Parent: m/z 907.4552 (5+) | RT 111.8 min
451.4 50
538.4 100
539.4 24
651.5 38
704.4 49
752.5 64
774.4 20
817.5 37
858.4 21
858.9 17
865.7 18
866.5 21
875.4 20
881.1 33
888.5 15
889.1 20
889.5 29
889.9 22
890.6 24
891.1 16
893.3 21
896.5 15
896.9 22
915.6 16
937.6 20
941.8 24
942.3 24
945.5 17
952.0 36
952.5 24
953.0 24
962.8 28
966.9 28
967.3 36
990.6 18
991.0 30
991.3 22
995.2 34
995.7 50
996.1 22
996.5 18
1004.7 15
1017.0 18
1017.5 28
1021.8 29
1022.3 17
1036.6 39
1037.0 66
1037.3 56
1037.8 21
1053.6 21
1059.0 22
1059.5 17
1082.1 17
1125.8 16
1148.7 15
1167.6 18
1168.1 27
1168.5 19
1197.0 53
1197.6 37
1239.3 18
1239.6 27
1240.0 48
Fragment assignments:
  451.4 y1 +K(+304.21)
  538.4 y2 +S
  651.5 y3 +L
  752.5 y4 +T
  865.7 y5 +L
  1053.6 y7 +ST
  1197.0 y28(3+)
  704.4 b4
  817.5 b5 +L
  539.4 y2 M+1
Sequence: (+304.21)-VDNALQSGNSQESVTEQDSK(+304.21)DSTYSLSSTLTLSK(+304.21) isolated at M+1
Estimated confidence: 0.55
Competing matches: (+304.21)-VDNALQSGNSQESVTEQ(+0.98)DSK(+304.21)DSTYSLSSTLTLSK(+304.21) (0.15); (+304.21)-VDNALQSGN(+0.98)SQESVTEQDSK(+304.21)DSTYSLSSTLTLSK(+304.21) (0.05); (+304.21)-VDNALQSGNSQ(+0.98)ESVTEQDSK(+304.21)DSTYSLSSTLTLSK(+304.21) (0.05)
Neutral mass: 4532.240 Da (M+1 peak)

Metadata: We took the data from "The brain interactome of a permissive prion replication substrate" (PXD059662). The sample derives from Mus musculus. Transcardiac 2% formaldehyde perfusion crosslinking; brain lysate immunoprecipitation with anti-PrP Fab (HuM-D18) beads; acid elution, TCEP reduction, 4-vinylpyridine alkylation, trypsin digestion, iTRAQ 8-plex labelling, C18 cleanup; LC-MS/MS on Orbitrap Fusion. Sample conditions: material: brain; treatment: in vivo formaldehyde crosslinking (transcardiac perfusion); extract: anti-PrP immunoprecipitation eluate (HuM-D18 Fab), tryptic peptides. Protease: trypsin. Note that the data were acquired on Orbitrap Fusion with CID fragmentation. Low-resolution MS/MS; allow 0.5 m/z on fragment masses.